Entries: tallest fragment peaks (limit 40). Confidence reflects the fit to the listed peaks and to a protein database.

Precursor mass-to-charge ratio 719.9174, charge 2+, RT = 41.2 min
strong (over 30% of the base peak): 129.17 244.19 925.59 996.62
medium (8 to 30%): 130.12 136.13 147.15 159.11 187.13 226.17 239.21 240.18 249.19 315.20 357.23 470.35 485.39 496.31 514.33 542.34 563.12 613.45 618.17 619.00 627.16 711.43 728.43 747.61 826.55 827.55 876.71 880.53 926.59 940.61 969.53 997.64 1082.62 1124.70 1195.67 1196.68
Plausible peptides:
1) ADQKAVDLQILPK [firm, 99%]
Error: +0.8 ppm
Explained intensity: 74%
Backbone bonds with an ion: 10 of 12
From protein: Large ribosomal subunit protein eL6 (Rpl6, P47911)
Protein positions: 256-268
Taxon: Mus musculus
Order taken from the database: A1-D2, L8-Q9
Matched peaks:
y1 147.15
y2 244.19
y3 357.23
y4 470.35
y7 826.55
y8 925.59
y9 996.62
y10 1124.70
y10++ 563.12
y11++ 627.16
b2 187.13
b3 315.20
b5 514.33
b6 613.45
b7 728.43
b9 969.53
b9++ 485.39
b10 1082.62
b11 1195.67
y1-H2O 129.17
y2-H2O 226.17
b5-H2O 496.31
a2 159.11
y7 M+1 827.55
y8 M+1 926.59
y9 M+1 997.64
b11 M+1 1196.68

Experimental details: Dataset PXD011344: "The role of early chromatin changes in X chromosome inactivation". Sample: Mus musculus. Experimental condition: strain: TX1072 female embryonic stem cell line or derived clone; material: embryonic stem cell nuclear extract; extract: anti-FLAG immunoprecipitation, on-bead digest. The protein sample was treated with trypsin for digestion. Precursors were fragmented using HCD; instrument: Orbitrap Fusion. Fragment masses are of low resolution, good to about 0.5 m/z.